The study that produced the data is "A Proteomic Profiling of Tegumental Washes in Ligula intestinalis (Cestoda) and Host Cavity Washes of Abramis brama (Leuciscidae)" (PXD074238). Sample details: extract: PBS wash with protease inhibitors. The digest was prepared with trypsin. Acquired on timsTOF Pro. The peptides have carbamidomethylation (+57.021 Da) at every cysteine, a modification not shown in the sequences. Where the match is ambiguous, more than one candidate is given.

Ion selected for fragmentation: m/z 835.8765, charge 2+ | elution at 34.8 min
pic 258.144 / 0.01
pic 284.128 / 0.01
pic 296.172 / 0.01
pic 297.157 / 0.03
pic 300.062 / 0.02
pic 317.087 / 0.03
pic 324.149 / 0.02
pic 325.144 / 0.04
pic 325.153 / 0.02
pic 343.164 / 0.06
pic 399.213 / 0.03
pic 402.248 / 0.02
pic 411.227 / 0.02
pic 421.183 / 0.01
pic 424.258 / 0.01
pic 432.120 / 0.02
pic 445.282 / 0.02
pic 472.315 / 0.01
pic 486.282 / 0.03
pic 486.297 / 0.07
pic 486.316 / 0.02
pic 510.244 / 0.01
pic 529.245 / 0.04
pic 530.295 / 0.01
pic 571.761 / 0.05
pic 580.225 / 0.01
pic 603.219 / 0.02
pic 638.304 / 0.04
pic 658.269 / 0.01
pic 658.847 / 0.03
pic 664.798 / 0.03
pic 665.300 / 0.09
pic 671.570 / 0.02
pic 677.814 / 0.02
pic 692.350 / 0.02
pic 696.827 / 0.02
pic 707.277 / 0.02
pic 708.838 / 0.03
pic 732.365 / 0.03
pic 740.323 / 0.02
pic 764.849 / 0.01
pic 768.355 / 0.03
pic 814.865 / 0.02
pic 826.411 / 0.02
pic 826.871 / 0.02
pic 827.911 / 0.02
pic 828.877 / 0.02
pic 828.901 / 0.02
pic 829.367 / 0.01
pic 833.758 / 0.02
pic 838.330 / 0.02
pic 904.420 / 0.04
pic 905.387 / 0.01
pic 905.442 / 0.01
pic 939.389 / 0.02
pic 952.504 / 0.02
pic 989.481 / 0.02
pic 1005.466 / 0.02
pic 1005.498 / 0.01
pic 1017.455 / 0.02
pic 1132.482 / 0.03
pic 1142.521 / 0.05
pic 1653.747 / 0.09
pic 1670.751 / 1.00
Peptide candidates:
- [+27.9949]-NSLWHTGDTNDQVR: 80%
Observed mass: 1669.738 Da
Assignments:
p 1670.751
b(3) 343.164
y(10) 2+ 571.761
y(10) 1142.521
b(4) 529.245
y(8) 904.420
y(6) 732.365
y(11) 2+ 664.798
b(3)-H2O 325.153
y(3) 402.248
p-H2O 2+ 826.871
b(13)-NH3 2+ 740.323
b(8) 939.389
y(9) 1005.466
y(7)-H2O 829.367
y(13) 2+ 764.849